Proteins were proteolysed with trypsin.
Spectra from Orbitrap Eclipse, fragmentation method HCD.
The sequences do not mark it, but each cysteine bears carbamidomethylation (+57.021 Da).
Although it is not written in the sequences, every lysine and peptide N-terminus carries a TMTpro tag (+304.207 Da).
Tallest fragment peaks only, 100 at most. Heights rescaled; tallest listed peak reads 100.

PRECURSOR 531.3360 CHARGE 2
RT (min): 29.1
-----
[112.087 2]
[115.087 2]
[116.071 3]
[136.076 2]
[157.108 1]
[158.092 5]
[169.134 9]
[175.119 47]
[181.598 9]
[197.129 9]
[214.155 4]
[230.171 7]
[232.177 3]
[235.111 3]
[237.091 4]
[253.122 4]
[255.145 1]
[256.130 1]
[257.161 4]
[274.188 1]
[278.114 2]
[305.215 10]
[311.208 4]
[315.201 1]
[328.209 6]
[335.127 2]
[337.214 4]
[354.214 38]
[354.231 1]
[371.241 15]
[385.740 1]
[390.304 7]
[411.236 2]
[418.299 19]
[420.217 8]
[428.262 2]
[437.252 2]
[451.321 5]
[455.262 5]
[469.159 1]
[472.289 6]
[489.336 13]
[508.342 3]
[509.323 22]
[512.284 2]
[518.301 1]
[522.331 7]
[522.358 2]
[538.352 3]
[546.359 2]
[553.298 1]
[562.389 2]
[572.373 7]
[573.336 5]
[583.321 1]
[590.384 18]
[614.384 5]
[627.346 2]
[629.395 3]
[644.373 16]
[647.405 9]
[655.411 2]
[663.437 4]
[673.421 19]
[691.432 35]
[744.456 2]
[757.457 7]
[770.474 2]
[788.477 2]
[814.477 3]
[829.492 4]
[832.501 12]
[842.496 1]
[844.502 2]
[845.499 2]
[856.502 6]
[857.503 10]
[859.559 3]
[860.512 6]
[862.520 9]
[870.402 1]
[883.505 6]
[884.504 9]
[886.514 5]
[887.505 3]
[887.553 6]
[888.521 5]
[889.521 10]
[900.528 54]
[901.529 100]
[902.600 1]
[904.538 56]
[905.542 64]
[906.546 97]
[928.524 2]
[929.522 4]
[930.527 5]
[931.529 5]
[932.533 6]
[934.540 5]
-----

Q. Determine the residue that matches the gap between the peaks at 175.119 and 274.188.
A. Gap: 99.069 | Match: valine (V) | Residue mass: 99.068

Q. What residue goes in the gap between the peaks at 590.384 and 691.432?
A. The gap is 101.048, which matches threonine (T), residue mass 101.048.

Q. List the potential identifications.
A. LATTPVR
Est. probability: 0.99

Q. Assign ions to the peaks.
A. {"y1": 175.12, "y3-NH3": 354.21, "b4": 691.43, "b4-H2O": 673.42, "b1": 418.30, "b3": 590.38, "y6": 644.37, "y3": 371.24, "b2": 489.34, "whole tag": 305.22, "a1": 390.30, "p-H2O^2": 522.33, "b3-H2O": 572.37, "b6": 887.55, "y4": 472.29, "y5": 573.34, "y4-NH3": 455.26, "y1-NH3": 158.09, "a4": 663.44, "y2-NH3": 257.16, "a6": 859.56, "a3": 562.39, "b5": 788.48, "y6-NH3": 627.35, "Imm-R-NH3": 112.09, "b5-H2O": 770.47, "y2": 274.19, "y1-H2O": 157.11}

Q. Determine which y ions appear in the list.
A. y1, y2, y3, y4, y5 and y6.

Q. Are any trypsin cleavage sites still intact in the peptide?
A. None.